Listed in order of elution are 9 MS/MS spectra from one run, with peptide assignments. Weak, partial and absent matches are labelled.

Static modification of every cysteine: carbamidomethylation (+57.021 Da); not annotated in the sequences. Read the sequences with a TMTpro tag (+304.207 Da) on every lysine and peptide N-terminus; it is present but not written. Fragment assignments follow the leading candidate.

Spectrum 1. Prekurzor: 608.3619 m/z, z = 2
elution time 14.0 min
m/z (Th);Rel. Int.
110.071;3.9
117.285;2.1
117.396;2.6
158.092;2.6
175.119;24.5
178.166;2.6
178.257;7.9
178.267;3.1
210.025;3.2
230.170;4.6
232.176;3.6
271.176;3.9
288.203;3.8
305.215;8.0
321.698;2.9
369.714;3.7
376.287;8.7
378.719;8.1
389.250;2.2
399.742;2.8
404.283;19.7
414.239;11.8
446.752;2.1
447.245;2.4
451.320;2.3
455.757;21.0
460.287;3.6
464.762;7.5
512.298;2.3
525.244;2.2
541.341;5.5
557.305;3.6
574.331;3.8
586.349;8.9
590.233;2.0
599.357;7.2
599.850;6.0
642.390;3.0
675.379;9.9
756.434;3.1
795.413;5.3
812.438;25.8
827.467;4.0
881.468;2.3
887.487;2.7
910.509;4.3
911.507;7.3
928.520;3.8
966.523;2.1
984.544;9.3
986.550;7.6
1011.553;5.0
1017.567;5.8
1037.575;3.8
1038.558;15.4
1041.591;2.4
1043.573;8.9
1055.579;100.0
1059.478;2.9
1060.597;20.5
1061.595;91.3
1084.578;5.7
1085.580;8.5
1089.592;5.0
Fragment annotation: {"175.119": "y1 +R", "288.203": "y2 +I", "389.250": "y3 +T", "460.287": "y4 +A", "574.331": "y5 +N", "675.379": "y6 +T", "812.438": "y7 +H", "404.283": "b1 +V", "541.341": "b2 +H", "642.390": "b3 +T", "756.434": "b4 +N", "378.719": "b4^2", "827.467": "b5 +A", "414.239": "b5^2", "928.520": "b6 +T", "464.762": "b6^2", "158.092": "y1-17", "271.176": "y2-17", "557.305": "y5-17", "795.413": "y7-17", "369.714": "b4-18^2", "910.509": "b6-18", "455.757": "b6-18^2", "512.298": "b7-18^2", "376.287": "a1", "599.357": "prec-18^2", "599.850": "prec-17^2", "110.071": "Imm-H", "305.215": "cleaved tag"}
Proposed sequence: VHTNATIR 99%
Chemical formula: C46[13C]7H91N15[15N]2O15; Monoisotopic mass: 1214.7056 Da; Share of listed intensity explained: 38%; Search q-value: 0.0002; Protein's organism: Mus musculus

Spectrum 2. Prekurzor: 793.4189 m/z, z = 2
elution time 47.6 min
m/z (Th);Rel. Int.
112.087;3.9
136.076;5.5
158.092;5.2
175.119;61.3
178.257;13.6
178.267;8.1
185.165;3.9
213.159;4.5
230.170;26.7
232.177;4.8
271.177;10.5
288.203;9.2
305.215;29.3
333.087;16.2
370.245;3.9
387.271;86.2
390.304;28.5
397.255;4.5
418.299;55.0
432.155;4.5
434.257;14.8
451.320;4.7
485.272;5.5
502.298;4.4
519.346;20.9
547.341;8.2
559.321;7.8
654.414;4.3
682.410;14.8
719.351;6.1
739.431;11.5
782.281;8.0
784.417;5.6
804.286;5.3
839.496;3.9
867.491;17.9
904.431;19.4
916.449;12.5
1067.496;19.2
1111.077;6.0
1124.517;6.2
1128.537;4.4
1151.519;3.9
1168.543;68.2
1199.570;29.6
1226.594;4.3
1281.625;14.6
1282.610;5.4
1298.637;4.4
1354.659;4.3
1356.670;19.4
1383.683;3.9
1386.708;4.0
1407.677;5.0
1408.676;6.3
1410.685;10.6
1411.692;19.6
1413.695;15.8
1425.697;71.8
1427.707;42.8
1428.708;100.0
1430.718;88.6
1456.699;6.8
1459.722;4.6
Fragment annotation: {"175.119": "y1 +R", "288.203": "y2 +L", "387.271": "y3 +V", "502.298": "y4 +D", "559.321": "y5 +G", "719.351": "y6 +C", "904.431": "y8 +GQ", "1067.496": "y9 +Y", "1168.543": "y10 +T", "418.299": "b1 +I", "519.346": "b2 +T", "682.410": "b3 +Y", "739.431": "b4 +G", "867.491": "b5 +Q", "1199.570": "b8 +CGD", "1298.637": "b9 +V", "158.092": "y1-17", "271.177": "y2-17", "370.245": "y3-17", "485.272": "y4-17", "1151.519": "y10-17", "390.304": "a1", "654.414": "a3", "839.496": "a5", "784.417": "prec-18^2", "185.165": "int. VL-28", "213.159": "int. VL", "333.087": "int. CGD", "432.155": "int. CGDV", "112.087": "Imm-R-17", "136.076": "Imm-Y", "305.215": "cleaved tag"}
Proposed sequence: ITYGQCGDVLR 99%
Chemical formula: C62[13C]7H113N17[15N]2O21S; Monoisotopic mass: 1584.8255 Da; Share of listed intensity explained: 51%; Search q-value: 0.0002

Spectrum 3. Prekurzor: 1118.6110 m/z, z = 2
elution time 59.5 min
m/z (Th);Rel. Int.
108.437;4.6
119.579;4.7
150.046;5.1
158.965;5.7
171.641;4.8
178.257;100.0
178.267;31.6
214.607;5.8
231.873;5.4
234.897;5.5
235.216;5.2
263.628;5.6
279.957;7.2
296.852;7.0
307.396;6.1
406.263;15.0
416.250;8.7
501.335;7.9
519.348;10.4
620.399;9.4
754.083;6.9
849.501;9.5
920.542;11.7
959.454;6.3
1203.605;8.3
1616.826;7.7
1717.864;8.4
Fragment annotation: {"1203.605": "y10", "1616.826": "y15", "1717.864": "y16 +T", "406.263": "b1 +T", "519.348": "b2 +L", "620.399": "b3 +T", "849.501": "b6 +GTA", "920.542": "b7 +A", "501.335": "b2-18"}
Proposed sequence: TLTGTAALTVQSQEENLR 90%
Chemical formula: C88[13C]7H163N25[15N]2O34; Monoisotopic mass: 2235.2031 Da; Share of listed intensity explained: 28%; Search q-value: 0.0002; Protein's organism: Mus musculus

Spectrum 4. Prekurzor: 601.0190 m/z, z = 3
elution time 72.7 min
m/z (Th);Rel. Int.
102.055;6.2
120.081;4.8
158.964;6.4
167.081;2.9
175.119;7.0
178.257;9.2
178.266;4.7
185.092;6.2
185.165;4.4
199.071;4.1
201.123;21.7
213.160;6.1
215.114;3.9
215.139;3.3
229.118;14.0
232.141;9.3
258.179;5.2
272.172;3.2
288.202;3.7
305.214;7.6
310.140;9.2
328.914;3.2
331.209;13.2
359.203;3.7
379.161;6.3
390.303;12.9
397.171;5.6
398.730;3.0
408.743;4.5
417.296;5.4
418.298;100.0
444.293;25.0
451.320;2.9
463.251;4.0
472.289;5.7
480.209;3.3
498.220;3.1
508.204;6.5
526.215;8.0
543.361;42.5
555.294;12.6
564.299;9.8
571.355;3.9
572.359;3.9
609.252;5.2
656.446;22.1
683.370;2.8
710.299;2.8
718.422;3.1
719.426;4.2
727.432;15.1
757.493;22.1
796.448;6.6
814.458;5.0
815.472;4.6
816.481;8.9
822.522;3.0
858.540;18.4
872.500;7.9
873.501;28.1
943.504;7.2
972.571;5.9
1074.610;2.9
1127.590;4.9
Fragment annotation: {"175.119": "y1 +R", "232.141": "y2 +G", "331.209": "y3 +V", "444.293": "y4 +L", "543.361": "y5 +V", "656.446": "y6 +L", "757.493": "y7 +T", "858.540": "y8 +T", "1074.610": "y10 +SE", "418.298": "b1 +I", "727.432": "b4 +PPD", "814.458": "b5 +S", "943.504": "b6 +E", "215.114": "y2-17", "683.370": "y13-18^2", "796.448": "b5-18", "1127.590": "b8-18", "390.303": "a1", "185.165": "int. LV-28", "213.160": "int. LV", "215.139": "int. TL", "310.140": "int. PPD", "397.171": "int. PPDS", "526.215": "int. PPDSE", "102.055": "Imm-E", "305.214": "cleaved tag"}
Proposed sequence: IPPDSETTLVLVGR 99%
Chemical formula: C74[13C]7H138N18[15N]2O25; Monoisotopic mass: 1800.0318 Da; Share of listed intensity explained: 61%; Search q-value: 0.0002; Protein's organism: Mus musculus

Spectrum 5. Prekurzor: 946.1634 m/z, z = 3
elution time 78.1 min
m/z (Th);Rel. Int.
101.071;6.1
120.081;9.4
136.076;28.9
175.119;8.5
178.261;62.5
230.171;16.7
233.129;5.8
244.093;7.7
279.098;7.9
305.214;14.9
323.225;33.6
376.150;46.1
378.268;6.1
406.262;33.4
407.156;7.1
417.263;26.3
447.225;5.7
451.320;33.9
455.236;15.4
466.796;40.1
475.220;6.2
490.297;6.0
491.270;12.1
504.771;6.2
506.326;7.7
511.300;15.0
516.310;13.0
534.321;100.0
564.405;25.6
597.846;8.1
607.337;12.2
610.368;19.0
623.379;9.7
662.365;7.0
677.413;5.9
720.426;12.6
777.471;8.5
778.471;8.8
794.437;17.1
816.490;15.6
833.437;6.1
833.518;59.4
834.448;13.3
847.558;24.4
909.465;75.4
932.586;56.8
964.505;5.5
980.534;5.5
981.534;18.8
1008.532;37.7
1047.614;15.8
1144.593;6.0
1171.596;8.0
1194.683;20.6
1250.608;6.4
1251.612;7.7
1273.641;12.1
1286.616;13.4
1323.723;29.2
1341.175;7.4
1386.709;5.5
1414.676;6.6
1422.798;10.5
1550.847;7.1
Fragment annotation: {"451.320": "y1 +K", "564.405": "y2 +I", "847.558": "y5 +PSV", "607.337": "b3 +STN", "720.426": "b4 +I", "981.534": "b6 +NF", "1144.593": "b7 +Y", "1273.641": "b8 +E", "964.505": "b6-17", "120.081": "Imm-F", "136.076": "Imm-Y", "305.214": "cleaved tag"}
Proposed sequence: STNINFYEISSDENAPSVIK 90%
Chemical formula: C113[13C]14H200N26[15N]4O42; Monoisotopic mass: 2835.4787 Da; Share of listed intensity explained: 17%; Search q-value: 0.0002; Protein's organism: Mus musculus

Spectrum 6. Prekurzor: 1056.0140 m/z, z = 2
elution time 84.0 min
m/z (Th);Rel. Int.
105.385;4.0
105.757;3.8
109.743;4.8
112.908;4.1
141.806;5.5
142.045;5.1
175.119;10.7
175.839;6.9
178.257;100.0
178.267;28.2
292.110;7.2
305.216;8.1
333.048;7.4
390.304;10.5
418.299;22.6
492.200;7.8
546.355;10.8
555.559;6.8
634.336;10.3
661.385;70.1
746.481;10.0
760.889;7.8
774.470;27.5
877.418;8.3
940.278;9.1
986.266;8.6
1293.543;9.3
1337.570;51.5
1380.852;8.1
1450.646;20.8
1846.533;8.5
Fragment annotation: {"175.119": "y1 +R", "634.336": "y5", "1337.570": "y11", "1450.646": "y12 +I", "418.299": "b1 +L", "546.355": "b2 +Q", "661.385": "b3 +D", "774.470": "b4 +I", "390.304": "a1", "305.216": "cleaved tag"}
Proposed sequence: LQDIPGCMEEMTNLR 90%
Chemical formula: C81[13C]7H148N22[15N]2O29S3; Monoisotopic mass: 2110.0182 Da; Share of listed intensity explained: 48%; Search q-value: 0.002; Protein's organism: Mus musculus

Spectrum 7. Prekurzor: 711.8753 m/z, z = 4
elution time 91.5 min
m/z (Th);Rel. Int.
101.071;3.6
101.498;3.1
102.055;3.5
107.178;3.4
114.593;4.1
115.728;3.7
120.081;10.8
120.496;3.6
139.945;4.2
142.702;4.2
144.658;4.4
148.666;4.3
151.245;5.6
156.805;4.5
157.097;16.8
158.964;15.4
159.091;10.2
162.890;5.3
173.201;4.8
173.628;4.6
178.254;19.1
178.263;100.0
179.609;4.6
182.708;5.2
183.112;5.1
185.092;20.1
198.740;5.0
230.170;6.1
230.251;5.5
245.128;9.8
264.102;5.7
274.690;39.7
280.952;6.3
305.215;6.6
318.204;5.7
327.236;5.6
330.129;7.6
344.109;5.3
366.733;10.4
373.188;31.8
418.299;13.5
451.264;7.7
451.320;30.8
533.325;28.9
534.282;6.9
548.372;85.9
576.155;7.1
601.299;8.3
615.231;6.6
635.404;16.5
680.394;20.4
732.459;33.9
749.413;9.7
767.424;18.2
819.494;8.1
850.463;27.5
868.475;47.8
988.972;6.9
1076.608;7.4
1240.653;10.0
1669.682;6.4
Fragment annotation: {"451.320": "y1 +K", "548.372": "y2 +P", "274.690": "y2^2", "635.404": "y3 +S", "318.204": "y3^2", "732.459": "y4 +P", "366.733": "y4^2", "819.494": "y5 +S", "418.299": "b1 +I", "533.325": "b2 +D", "680.394": "b3 +F", "767.424": "b4 +S", "868.475": "b5 +T", "1240.653": "b8 +PFQ", "451.264": "y6-17^2", "749.413": "b4-18", "850.463": "b5-18", "157.097": "int. SP-28", "185.092": "int. SP", "245.128": "int. PF", "330.129": "int. VDD", "373.188": "int. PFQ", "601.299": "int. PFQVE", "101.071": "Imm-Q", "102.055": "Imm-E", "120.081": "Imm-F", "305.215": "cleaved tag"}
Proposed sequence: IDFSTPFQVEEVDDVSPSPK 99%
Chemical formula: C116[13C]14H200N24[15N]4O42; Monoisotopic mass: 2843.4726 Da; Share of listed intensity explained: 64%; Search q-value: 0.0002; Protein's organism: Mus musculus

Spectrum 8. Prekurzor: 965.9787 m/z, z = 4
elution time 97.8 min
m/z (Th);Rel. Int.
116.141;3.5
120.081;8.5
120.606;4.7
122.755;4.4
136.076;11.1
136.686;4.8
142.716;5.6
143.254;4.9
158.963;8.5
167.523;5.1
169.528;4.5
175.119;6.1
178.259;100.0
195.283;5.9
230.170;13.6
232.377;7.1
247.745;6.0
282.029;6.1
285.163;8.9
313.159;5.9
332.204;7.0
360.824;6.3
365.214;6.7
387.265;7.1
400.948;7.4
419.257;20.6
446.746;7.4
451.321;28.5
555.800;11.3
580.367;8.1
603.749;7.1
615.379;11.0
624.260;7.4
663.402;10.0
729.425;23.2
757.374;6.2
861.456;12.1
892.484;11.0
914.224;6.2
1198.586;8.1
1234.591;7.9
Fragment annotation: {"451.321": "y1 +K", "663.402": "y3 +PD", "332.204": "y3^2", "419.257": "b1 +N", "615.379": "b3 +PV", "729.425": "b4 +N", "892.484": "b5 +Y", "120.081": "Imm-F", "136.076": "Imm-Y"}
Proposed sequence: NPVNYFAEVEQM(ox)AFDPSNM(ox)PPGIEPSPDK 60%

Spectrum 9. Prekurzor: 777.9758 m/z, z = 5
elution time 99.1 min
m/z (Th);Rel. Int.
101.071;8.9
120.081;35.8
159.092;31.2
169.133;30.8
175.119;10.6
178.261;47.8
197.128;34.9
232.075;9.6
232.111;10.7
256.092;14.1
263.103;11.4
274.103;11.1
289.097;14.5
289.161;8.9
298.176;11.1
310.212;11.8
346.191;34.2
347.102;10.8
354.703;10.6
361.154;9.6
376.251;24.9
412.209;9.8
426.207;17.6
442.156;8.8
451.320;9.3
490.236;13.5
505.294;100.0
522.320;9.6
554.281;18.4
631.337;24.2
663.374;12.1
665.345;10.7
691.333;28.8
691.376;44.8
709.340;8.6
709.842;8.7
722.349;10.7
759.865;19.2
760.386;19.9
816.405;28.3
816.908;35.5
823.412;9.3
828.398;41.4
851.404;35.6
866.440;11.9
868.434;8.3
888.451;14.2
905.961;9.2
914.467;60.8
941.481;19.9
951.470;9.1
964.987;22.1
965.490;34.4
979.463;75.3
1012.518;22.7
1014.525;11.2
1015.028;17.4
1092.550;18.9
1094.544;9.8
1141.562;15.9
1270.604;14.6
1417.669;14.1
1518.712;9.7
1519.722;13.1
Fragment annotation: {"175.119": "y1 +R", "289.161": "y2 +N", "554.281": "y4 +QH", "691.333": "y5 +H", "828.398": "y6 +H", "941.481": "y7 +L", "1012.518": "y8 +A", "1141.562": "y9 +E", "1270.604": "y10 +E", "1417.669": "y11 +F", "709.340": "y11^2", "1518.712": "y12 +T", "759.865": "y12^2", "816.405": "y13^2 +L", "914.467": "y15^2 +PV", "964.987": "y16^2 +T", "1014.525": "y17^2 +V", "1094.544": "y18^2 +C", "376.251": "b1 +A", "505.294": "b2 +E", "691.376": "b3 +W", "851.404": "b4 +C", "979.463": "b5 +Q", "1092.550": "b6 +I", "905.961": "y15-17^2", "663.374": "a3", "823.412": "a4", "951.470": "a5", "169.133": "int. PV-28", "197.128": "int. PV", "232.075": "int. AC", "256.092": "int. DGT-18", "263.103": "int. FD", "274.103": "int. DGT", "289.097": "int. CQ", "298.176": "int. VTP", "310.212": "int. PVL", "347.102": "int. DAC", "361.154": "int. CVT", "101.071": "Imm-Q", "120.081": "Imm-F", "159.092": "Imm-W", "709.842": "y11^2+i", "816.908": "y13^2+i", "965.490": "y16^2+i", "1015.028": "y17^2+i", "1519.722": "y12+i"}
Proposed sequence: AEWCQIFDGTDACVTPVLTFEEALHHQHNR 99%
Chemical formula: C164[13C]7H254N46[15N]2O52S2; Monoisotopic mass: 3884.8324 Da; Share of listed intensity explained: 80%; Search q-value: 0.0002; Protein's organism: Mus musculus

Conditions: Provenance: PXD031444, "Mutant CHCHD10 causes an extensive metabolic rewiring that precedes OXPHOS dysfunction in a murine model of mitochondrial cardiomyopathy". The biological material was derived from Mus musculus. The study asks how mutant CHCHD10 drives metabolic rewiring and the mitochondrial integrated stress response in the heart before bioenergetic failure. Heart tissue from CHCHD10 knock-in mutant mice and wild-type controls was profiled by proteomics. Recorded for this sample: material: heart. The peptides result from digestion with trypsin. Spectra were recorded on Orbitrap Fusion Lumos using HCD fragmentation.